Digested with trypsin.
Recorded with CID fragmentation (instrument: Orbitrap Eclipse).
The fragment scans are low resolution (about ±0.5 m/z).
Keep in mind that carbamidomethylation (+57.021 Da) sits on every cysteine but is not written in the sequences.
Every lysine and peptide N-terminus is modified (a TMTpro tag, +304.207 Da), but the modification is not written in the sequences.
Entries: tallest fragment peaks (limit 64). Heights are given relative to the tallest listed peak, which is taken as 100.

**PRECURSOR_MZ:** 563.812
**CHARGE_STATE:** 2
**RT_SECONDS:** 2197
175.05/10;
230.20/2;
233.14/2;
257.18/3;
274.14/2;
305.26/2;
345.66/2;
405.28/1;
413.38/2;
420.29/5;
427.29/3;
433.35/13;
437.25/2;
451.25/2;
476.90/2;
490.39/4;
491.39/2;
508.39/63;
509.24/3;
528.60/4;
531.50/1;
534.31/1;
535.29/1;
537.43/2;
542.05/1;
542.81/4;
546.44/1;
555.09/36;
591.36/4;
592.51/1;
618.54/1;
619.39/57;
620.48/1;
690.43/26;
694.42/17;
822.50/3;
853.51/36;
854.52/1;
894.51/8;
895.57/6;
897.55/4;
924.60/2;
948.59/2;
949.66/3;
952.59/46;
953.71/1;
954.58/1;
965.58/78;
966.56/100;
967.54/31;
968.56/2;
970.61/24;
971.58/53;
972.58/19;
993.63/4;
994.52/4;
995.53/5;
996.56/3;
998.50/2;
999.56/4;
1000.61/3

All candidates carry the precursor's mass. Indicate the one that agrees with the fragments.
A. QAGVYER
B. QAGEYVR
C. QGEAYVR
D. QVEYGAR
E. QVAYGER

Answer: C (QGEAYVR).

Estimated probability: 0.99
Explained peaks: {"y1": 175.05, "y2-NH3": 257.18, "y2": 274.14, "y3-NH3": 420.29, "b1": 433.35, "b2": 490.39, "y4": 508.39, "y4 iso1": 509.24, "parent-H2O^2": 555.09, "a3": 591.36, "b3": 619.39, "b3 iso1": 620.48, "b4": 690.43, "y6": 694.42, "b5": 853.51, "b5 iso1": 854.52, "a6": 924.60, "b6": 952.59, "b6 iso1": 953.71}